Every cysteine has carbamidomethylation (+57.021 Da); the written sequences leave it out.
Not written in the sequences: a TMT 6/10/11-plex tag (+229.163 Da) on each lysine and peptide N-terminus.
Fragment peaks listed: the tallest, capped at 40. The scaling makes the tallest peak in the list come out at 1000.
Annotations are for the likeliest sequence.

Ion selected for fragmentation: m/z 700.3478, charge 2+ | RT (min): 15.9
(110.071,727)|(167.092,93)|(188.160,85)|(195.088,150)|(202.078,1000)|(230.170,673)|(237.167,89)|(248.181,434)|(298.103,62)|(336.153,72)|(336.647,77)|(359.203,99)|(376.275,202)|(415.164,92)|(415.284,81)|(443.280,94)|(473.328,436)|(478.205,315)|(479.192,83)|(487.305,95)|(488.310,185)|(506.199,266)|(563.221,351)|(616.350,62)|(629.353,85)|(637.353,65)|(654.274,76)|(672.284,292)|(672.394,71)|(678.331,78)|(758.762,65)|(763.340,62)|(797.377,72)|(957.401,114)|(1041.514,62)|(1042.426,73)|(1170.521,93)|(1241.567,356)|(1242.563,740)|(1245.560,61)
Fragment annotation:
230.170 → intact tag
376.275 → y1
957.401 → y5
443.280 → b3
415.284 → a3
797.377 → y4
637.353 → y3
763.340 → b5
Peptide candidates: {"GGVCCTCK": "probable"}
PTMs: only the fixed ones
Molecular formula: C50[13C]8H100N14[15N]2O17S3
Precursor error: -0.9 ppm
Bonds covered: 4 of 7
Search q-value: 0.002
Measured neutral mass: 1398.681 Da
Order not fixed by the main ion series: G1-V3, T6-C7

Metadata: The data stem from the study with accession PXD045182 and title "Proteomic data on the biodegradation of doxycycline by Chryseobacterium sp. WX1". The biological material was derived from Chryseobacterium sp. P567. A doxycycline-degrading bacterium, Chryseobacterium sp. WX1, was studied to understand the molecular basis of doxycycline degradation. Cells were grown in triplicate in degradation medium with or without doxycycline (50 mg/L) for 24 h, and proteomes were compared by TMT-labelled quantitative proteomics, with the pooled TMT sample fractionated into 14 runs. Recorded for this sample: strain: WX1; material: cells; time: 24 h; medium: doxycycline degradation medium. Proteolysis was carried out with trypsin. These are HCD spectra acquired on Orbitrap Exploris 480.